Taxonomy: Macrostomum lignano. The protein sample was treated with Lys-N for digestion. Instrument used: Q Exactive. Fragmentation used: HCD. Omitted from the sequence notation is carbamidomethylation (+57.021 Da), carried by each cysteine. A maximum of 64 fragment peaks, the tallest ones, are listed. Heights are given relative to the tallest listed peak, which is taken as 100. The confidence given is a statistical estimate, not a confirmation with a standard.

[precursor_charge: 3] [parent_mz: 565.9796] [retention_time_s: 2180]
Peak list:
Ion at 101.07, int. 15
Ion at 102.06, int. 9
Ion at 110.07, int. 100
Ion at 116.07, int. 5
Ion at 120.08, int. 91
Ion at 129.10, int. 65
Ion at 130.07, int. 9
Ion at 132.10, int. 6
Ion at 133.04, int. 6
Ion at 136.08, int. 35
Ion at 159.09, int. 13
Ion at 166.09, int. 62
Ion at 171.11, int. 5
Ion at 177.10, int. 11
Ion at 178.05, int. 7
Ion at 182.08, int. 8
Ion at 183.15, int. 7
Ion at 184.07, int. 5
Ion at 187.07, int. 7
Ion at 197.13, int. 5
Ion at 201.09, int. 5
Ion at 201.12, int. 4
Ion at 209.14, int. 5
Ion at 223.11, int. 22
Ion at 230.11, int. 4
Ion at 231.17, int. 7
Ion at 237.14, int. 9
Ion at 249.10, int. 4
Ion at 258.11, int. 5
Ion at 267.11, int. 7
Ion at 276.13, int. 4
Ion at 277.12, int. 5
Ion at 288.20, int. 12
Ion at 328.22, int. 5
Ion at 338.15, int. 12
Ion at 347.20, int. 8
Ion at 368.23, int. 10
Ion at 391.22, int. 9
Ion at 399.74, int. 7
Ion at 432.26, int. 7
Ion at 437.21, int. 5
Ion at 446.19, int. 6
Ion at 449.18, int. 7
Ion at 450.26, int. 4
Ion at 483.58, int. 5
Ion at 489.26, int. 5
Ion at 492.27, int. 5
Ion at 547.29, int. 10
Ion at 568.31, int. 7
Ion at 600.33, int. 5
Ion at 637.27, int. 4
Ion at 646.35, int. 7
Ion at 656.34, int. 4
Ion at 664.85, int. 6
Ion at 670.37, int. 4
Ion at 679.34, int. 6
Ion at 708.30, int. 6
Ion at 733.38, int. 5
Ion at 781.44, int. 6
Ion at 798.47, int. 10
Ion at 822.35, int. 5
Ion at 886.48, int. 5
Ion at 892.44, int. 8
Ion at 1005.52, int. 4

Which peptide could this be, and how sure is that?
- KVRIWDTTQAEHVL (high, 99%)

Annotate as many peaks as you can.
mz,ion
132.10,y_1
231.17,y_2
368.23,y_3
568.31,y_5
798.47,b_6
399.74,b_6^2+
450.26,b_7^2+
600.33,b_10^2+
664.85,b_11^2+
733.38,b_12^2+
679.34,y_6-NH3
781.44,b_6-NH3
391.22,b_6-NH3^2+
492.27,b_8-NH3^2+
656.34,b_11-NH3^2+
338.15,AEH internal
437.21,AEHV internal
446.19,DTTQ internal
101.07,Imm-Q
102.06,Imm-E
110.07,Imm-H
159.09,Imm-W

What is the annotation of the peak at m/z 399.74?
m/z 399.74 corresponds to b_6^2+, i.e. the first 6 residues (KVRIWD), charge 2+.

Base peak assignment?
The peak at m/z 110.07 comes from Imm-H, that is, the immonium ion of histidine.

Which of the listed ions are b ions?
b6, b7, b10, b11 and b12.

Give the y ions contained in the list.
y1, y2, y3 and y5.